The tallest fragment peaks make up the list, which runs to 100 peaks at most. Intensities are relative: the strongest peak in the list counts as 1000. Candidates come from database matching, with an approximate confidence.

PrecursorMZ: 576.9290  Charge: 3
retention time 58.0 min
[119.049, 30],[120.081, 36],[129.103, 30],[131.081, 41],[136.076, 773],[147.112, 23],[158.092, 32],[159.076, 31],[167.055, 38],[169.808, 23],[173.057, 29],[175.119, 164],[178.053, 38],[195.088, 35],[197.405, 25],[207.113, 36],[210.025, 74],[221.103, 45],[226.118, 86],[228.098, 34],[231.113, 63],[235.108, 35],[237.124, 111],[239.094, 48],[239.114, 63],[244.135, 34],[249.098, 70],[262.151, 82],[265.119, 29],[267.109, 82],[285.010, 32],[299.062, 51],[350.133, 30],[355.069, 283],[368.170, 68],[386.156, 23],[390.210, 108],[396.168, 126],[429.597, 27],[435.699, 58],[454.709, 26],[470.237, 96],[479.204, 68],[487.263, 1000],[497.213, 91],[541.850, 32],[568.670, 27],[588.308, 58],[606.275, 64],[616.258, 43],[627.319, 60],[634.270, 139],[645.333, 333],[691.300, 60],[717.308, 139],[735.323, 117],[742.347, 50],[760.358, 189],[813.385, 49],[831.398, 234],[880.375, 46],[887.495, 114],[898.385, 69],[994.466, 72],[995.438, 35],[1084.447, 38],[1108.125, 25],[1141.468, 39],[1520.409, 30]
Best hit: [-17.0265]-QFHTHTYADGTPQSR
Chance of being right: 0.99
Next best: n/a
Calculated monoisotopic mass: 1727.7652 Da
Error: -0.0 ppm
Explained intensity: 78%
Bond coverage: 12 of 14
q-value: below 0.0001
Order taken from the database: Q1-H3
Peak annotations:
y1 175.12
y2 262.15
y3 390.21
y4 487.26
y4 2+ 244.14
y5 588.31
y6 645.33
y7 760.36
y8 831.40
y9 994.47
b3 396.17
b4 497.21
b5 634.27
b6 735.32
b6 2+ 368.17
b7 898.39
b9 1084.45
b10 1141.47
y1-NH3 158.09
y4-NH3 470.24
y6-H2O 627.32
y7-H2O 742.35
y8-H2O 813.39
b4-H2O 479.20
b5-H2O 616.26
b6-H2O 717.31
b7-H2O 880.38
a2 231.11
a5 606.28
internal-GT-CO 131.08
internal-GT 159.08
internal-DG 173.06
internal-YA-CO 207.11
internal-HT-H2O 221.10
internal-PQ 226.12
internal-YA 235.11
internal-TY-CO 237.12
internal-HT 239.11
internal-TY 265.12
internal-YAD 350.13
immonium F 120.08
immonium Y 136.08

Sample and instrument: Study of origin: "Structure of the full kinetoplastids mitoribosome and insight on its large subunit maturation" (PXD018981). Organisms in this study: Leishmania tarentolae and Trypanosoma cruzi cruzi. Digestion was done with trypsin. Fragment spectra were generated by HCD and measured on Q Exactive.